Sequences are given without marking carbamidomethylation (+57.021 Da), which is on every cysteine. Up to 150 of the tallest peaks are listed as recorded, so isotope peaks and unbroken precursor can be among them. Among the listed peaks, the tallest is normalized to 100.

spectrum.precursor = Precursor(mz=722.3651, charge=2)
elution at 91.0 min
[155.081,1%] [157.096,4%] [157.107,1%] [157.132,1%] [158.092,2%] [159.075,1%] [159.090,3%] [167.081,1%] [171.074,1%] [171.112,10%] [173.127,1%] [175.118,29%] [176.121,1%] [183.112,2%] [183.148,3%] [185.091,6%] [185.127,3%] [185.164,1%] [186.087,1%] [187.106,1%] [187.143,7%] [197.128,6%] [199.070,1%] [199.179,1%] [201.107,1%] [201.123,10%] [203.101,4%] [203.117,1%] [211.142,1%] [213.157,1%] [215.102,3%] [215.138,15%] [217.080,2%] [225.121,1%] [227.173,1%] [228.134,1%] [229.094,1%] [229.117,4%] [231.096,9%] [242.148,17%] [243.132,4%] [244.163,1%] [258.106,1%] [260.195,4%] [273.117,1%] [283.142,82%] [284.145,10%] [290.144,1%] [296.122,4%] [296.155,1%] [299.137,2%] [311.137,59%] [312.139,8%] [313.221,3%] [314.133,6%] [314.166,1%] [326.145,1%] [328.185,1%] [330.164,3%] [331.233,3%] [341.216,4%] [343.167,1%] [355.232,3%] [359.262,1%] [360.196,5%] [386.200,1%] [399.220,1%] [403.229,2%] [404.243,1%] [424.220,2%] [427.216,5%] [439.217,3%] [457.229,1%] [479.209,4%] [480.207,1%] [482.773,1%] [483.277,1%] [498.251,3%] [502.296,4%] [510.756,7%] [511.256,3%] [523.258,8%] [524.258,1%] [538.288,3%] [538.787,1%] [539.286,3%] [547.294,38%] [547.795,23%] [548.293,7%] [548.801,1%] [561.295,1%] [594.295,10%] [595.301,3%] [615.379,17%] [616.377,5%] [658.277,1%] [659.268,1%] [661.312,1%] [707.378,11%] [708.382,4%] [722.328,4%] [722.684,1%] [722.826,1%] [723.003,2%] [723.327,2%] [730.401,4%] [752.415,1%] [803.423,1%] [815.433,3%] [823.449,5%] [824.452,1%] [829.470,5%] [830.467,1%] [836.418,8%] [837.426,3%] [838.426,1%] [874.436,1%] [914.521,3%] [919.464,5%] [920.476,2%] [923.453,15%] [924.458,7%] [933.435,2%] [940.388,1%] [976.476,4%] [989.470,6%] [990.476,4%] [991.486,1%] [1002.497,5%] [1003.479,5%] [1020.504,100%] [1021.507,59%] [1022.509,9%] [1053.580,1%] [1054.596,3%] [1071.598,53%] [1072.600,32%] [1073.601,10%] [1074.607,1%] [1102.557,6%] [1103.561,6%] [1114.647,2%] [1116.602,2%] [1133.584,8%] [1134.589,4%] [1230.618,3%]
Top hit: FYIPSELAYGQR - almost certain
Molecular formula: C68H98N16O19 | Monoisotopic mass: 1442.7194 Da | Precursor error: -2.6 ppm | Matched intensity: 56% | Observed mass: 1442.716 Da
Ion assignments: 175.118 y1, 360.196 y3, 523.258 y4, 594.295 y5, 707.378 y6, 836.418 y7, 923.453 y8, 1020.504 y9, 510.756 y9^2+, 1133.584 y10, 311.137 b2, 424.220 b3, 157.107 y1-18, 158.092 y1-17, 343.167 y3-17, 1002.497 y9-18, 1003.479 y9-17, 283.142 a2, 157.096 int(PS-28), 157.132 int(LA-28), 167.081 int(PS-18), 183.148 int(IP-28), 185.091 int(PS), 185.127 int(LA), 186.087 int(GQ), 199.070 int(SE-18), 211.142 int(IP), 215.138 int(EL-28), 217.080 int(SE), 225.121 int(EL-18), 243.132 int(EL), 296.122 int(PSE-18), 314.133 int(PSE), 330.164 int(SEL), 427.216 int(IPSE), 498.251 int(PSELA), 661.312 int(PSELAY), 176.121 y1 13C, 284.145 a2 13C, 312.139 b2 13C, 511.256 y9^2+ 13C, 524.258 y4 13C, 595.301 y5 13C, 708.382 y6 13C, 837.426 y7 13C, 838.426 y7 13C2, 924.458 y8 13C, 1021.507 y9 13C, 1022.509 y9 13C2, 1134.589 y10 13C

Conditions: The protein sample was treated with trypsin for digestion. Data were collected on Q Exactive.